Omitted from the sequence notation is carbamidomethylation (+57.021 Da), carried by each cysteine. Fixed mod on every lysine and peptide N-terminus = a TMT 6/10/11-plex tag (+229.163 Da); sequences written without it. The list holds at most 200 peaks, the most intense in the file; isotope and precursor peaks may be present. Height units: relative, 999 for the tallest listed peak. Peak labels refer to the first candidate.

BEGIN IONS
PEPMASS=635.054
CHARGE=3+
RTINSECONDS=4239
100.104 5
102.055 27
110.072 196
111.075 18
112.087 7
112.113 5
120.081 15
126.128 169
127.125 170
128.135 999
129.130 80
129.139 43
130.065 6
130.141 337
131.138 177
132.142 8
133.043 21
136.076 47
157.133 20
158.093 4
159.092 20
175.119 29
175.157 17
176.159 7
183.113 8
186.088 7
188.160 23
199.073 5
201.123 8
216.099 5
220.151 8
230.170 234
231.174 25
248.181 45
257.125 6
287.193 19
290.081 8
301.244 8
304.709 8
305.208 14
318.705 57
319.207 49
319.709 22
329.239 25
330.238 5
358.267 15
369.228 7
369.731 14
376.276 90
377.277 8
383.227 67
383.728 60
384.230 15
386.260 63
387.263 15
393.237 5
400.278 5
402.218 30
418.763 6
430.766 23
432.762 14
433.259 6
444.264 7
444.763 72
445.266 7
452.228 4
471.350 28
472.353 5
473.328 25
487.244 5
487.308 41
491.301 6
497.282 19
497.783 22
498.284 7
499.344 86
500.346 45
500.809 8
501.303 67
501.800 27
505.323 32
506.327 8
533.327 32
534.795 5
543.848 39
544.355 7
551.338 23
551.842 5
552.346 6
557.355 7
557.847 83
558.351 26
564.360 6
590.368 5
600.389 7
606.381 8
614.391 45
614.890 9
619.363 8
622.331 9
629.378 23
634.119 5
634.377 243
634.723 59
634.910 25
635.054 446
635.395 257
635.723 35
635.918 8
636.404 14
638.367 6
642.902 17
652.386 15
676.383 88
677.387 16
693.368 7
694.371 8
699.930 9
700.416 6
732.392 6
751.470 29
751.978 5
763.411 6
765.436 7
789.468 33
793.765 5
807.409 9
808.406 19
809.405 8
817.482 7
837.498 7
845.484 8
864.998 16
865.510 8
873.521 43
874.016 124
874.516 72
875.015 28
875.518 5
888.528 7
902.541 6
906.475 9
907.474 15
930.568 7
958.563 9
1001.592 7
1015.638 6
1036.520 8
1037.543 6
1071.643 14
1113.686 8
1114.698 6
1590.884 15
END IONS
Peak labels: 376.276 = y1 +K | 505.323 = y2 +E | 619.363 = y3 +N | 676.383 = y4 +G | 789.468 = y5 +I | 902.541 = y6 +L | 1015.638 = y7 +L | 751.470 = y9²⁺ +KE | 287.193 = b1 +G | 402.218 = b2 +D | 888.528 = b4 +KE | 444.763 = b4²⁺ | 1001.592 = b5 +L | 501.303 = b5²⁺ | 557.847 = b6²⁺ +L | 614.391 = b7²⁺ +I | 642.902 = b8²⁺ +G | 699.930 = b9²⁺ +N | 358.267 = y1-H2O | 487.308 = y2-H2O | 629.378 = precursor-NH3³⁺ | 635.054 = precursor³⁺ | 600.389 = int. KEL | 102.055 = imm E | 230.170 = cleaved tag | 126.128 = reporter ion | 127.125 = reporter ion | 128.135 = reporter ion | 129.130 = reporter ion | 129.139 = reporter ion | 130.141 = reporter ion | 131.138 = reporter ion | 132.142 = reporter ion isotope | 231.174 = cleaved tag isotope | 377.277 = y1 isotope | 445.266 = b4²⁺ isotope | 501.800 = b5²⁺ isotope | 506.327 = y2 isotope | 558.351 = b6²⁺ isotope | 614.890 = b7²⁺ isotope | 677.387 = y4 isotope | 751.978 = y9²⁺ isotope
Match: GDKELLIGNEK
Reliability: 0.99
Mods: only the fixed ones; Calculated monoisotopic mass: 1902.1395 Da; Explained intensity: 58%; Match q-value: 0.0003; Species: Felis catus; Neutral mass: 1902.140 Da; Stretches of unproven order: K3-E4

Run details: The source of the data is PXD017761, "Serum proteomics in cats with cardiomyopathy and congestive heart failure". Sample species: Felis catus. The sample: material: serum. Proteins were digested with trypsin. The instrument used was Q Exactive.